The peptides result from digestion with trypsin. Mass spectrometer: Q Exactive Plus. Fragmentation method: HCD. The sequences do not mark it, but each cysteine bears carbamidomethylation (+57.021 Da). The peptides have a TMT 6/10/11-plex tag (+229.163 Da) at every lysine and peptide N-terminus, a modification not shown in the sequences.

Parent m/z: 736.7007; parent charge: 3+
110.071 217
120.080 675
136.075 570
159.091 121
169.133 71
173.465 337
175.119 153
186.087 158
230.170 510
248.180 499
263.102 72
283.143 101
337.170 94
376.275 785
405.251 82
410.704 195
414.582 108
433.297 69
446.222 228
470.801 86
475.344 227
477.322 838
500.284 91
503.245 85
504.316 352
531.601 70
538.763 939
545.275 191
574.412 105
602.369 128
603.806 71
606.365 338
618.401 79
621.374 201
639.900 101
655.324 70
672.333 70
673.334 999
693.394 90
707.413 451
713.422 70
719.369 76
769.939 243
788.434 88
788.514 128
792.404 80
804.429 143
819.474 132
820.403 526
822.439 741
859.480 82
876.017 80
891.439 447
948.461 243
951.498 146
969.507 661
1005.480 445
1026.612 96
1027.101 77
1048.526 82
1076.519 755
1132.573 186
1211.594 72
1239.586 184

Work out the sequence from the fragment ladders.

For precursor m/z 736.7007 and charge 3+: neutral mass 2207.080 Da.

The y series is read from the C-terminus and starts from water plus a proton (19.018):
y1 376.275: +357.257 = K(+229.16)
y2 477.322: +101.047 = T
y3 606.365: +129.043 = E
y4 707.413: +101.048 = T
y5 822.439: +115.026 = D
y6 969.507: +147.068 = F
y7 1132.573: +163.066 = Y
From the last y ion to the intact peptide (MH+): 1075.51 = residues left unassigned

b ions: N-terminus first, starting mass one proton (1.007):
b ion 545.275: +544.268 = a gap that fits E + W, after taking off the terminal +229.16 (order open)
b ion 673.334: +128.059 = Q
b ion 820.403: +147.069 = F
b ion 891.439: +71.036 = A
b ion 1005.480: +114.041 = N
b ion 1076.519: +71.039 = A
b ion 1239.586: +163.067 = Y

The steps fix <544.268>QFANAYFDTETK, where a mass stands for residues that they leave open.

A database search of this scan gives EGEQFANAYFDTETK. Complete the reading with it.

544.268: [TMT6plex]-EGE, 544.270 by calculation
Calculated mass 2207.079 Da; observed 2207.080 Da.

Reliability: 99%
Assignments:
y1	376.275
y2	477.322
y3	606.365
y4	707.413
y5	822.439
y6	969.507
y7	1132.573
b3	545.275
b4	673.334
b5	820.403
b6	891.439
b7	1005.480
b8	1076.519
b9	1239.586
y5-H2O	804.429
y6-H2O	951.498
b4-H2O	655.324
a5	792.404
a8	1048.526
a9	1211.594
int AN	186.087
int FD	263.102
imm(F)	120.080
imm(Y)	136.075
tag ion	230.170